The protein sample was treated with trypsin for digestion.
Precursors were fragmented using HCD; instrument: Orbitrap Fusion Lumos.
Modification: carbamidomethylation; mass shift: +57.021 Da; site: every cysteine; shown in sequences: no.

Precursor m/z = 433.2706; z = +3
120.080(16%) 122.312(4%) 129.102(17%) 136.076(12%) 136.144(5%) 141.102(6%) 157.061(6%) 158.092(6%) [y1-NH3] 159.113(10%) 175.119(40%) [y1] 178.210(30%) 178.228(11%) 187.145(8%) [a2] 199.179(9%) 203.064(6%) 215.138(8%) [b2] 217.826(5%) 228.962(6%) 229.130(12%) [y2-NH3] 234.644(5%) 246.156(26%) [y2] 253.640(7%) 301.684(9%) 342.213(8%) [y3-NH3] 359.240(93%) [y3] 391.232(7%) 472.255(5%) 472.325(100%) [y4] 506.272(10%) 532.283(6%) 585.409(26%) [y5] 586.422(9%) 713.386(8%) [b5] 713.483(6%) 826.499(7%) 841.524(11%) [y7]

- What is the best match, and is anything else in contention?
  LTK(gg)QQLILAR - near certain, 99%

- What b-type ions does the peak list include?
  b2 and b5.